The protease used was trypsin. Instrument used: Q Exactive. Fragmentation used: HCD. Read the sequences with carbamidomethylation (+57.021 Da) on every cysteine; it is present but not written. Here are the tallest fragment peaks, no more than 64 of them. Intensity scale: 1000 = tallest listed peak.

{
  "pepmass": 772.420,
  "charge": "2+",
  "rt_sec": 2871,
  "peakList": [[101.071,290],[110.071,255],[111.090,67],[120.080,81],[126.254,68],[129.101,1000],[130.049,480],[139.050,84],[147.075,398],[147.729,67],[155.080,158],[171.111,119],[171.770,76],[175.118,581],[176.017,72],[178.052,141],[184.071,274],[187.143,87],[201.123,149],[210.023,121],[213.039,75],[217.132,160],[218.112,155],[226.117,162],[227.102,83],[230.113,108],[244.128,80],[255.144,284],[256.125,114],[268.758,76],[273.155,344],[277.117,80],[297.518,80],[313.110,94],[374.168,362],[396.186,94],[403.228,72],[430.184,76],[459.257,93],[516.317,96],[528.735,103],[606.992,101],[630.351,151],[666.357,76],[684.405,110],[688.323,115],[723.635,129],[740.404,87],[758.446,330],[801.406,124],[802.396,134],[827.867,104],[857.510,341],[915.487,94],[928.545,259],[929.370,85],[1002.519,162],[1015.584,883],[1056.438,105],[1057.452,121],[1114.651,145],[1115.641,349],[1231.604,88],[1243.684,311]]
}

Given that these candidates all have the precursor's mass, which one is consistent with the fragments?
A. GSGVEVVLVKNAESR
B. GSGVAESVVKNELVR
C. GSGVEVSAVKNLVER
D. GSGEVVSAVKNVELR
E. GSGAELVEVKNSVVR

Candidate C, GSGVEVSAVKNLVER.

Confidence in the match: 0.99
Peak labels:
  175.118 y1
  184.071 b3-H2O
  226.117 internal-SGV-H2O
  244.128 internal-SGV
  403.228 y3
  430.184 b5
  516.317 y4
  630.351 y5
  758.446 y6
  857.510 y7
  928.545 y8
  1015.584 y9
  1114.651 y10
  1243.684 y11